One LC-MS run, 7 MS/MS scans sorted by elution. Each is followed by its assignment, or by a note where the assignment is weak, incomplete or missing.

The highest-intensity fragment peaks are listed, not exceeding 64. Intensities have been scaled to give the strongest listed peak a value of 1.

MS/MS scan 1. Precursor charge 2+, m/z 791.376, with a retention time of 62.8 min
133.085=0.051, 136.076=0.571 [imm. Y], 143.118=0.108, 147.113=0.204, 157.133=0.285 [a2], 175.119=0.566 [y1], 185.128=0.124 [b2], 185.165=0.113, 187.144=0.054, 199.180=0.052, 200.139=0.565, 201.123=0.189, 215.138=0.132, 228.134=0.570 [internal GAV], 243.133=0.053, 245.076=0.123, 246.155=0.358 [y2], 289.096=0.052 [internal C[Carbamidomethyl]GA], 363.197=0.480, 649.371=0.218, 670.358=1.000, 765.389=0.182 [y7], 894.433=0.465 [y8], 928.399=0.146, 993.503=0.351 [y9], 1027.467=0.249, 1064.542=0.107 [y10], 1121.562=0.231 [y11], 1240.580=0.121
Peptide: ALDC[Carbamidomethyl]GAVEAYVADAR via the M+1 peak - 99%
Explained intensity: 50%
Bond coverage: 8 of 14
Order taken from the database: A1-L2, D3-C4, A9-D13

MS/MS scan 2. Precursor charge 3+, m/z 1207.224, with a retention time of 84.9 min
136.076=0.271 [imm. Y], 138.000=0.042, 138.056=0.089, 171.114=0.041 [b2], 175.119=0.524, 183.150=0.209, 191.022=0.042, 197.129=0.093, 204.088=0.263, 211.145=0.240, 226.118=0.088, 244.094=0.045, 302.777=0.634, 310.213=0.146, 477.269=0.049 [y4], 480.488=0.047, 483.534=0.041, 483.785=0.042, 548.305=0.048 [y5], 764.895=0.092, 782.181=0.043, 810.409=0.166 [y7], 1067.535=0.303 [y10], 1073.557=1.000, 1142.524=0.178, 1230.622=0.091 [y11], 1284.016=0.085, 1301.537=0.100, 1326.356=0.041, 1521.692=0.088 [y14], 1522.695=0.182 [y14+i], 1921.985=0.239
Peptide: AVANESYGYTEDPIVSSDVVGM[Oxidation]SYGSLFDATQTK via the M+2 peak - 40% or AVAN[Deamidated]ESYGYTEDPIVSSDVVGM[Oxidation]SYGSLFDATQTK via the M+1 peak - 15% or AASNESYGYTEDPIVSSDIVGM[Oxidation]SYGSLFDATQTK - 5% or other - 40%

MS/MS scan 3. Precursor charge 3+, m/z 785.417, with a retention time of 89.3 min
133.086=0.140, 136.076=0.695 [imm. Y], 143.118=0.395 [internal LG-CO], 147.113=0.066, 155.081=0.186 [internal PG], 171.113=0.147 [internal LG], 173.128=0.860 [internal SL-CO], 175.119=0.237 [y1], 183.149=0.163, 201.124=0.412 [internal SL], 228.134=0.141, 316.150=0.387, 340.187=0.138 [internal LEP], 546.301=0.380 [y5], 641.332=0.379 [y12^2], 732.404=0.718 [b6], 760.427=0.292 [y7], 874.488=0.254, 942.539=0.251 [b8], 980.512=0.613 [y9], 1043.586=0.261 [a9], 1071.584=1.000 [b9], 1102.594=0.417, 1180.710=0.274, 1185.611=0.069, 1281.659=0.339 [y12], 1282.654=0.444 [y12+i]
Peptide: SRFVLEPLEPGFGYTLGNSLR via the M+2 peak - 90%
Explained intensity: 80%
Bond coverage: 7 of 20
Order taken from the database: S1-E6, P7-L8, P10-F12, G13-Y14, T15-L16, G17-L20

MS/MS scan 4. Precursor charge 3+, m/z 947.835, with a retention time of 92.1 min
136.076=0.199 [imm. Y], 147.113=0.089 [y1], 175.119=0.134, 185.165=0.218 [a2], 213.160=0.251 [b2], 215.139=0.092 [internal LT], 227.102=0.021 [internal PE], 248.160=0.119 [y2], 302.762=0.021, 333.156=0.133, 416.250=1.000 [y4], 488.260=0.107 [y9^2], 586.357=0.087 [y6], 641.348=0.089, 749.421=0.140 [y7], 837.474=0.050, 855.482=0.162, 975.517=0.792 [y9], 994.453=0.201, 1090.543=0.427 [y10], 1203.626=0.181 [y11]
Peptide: VLVADELTKYASSM[Oxidation]LLDPEYGLPATK via the M+1 peak - 90%
Explained intensity: 82%
Bond coverage: 9 of 25
Order taken from the database: V1-L2, V3-L15, P18-E19, G21-L22, P23-A24

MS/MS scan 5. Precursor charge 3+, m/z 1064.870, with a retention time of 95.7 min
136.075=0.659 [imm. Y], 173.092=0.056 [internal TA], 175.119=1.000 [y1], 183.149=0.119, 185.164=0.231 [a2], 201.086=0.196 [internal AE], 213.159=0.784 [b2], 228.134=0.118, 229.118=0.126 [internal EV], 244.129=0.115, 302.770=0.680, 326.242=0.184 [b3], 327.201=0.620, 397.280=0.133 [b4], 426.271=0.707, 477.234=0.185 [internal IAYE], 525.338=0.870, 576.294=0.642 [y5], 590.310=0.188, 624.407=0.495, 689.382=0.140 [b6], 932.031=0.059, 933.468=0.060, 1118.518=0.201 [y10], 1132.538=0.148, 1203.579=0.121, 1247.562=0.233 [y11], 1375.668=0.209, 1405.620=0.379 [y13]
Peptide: IVIAYEPIWAIGTGETASAEDAQEVC[Carbamidomethyl]GAIR via the M+2 peak - 90%
Explained intensity: 53%
Bond coverage: 9 of 29
Order taken from the database: I1-V2, Y5-E6, P7-A17, S18-A19, D21-V25, C26-I29

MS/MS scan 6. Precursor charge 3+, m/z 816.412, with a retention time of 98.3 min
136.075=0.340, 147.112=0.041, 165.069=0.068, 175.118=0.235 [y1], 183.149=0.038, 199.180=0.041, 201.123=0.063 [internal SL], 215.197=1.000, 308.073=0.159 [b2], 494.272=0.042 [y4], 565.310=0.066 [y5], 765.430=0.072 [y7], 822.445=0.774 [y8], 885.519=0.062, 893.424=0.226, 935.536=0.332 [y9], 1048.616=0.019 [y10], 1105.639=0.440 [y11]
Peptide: M[Oxidation]C[Carbamidomethyl]PIESPEGPNIGLIGSLATFAR via the M+1 peak - 90%
Explained intensity: 55%
Bond coverage: 9 of 22
Order taken from the database: M1-C2, P3-I12, S17-L18, T20-A22

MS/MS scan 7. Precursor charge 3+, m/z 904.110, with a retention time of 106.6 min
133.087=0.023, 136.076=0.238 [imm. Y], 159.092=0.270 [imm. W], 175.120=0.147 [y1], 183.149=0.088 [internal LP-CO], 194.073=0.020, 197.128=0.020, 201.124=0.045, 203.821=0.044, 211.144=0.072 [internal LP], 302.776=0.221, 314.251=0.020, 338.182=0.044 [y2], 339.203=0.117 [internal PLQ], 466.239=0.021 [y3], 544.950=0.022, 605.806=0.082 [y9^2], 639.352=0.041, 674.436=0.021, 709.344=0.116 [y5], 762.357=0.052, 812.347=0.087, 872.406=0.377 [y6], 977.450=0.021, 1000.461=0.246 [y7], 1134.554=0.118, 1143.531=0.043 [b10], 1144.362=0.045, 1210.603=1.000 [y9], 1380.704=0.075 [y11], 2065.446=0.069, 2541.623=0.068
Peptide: FAPDN[Deamidated]EQNILWGLPLQYGWQYR via the M+1 peak - 70% or FAPDNEQ[Deamidated]NILWGLPLQYGWQYR via the M+1 peak - 20%

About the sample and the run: Proteins were cut into peptides with trypsin. MS used: Q Exactive.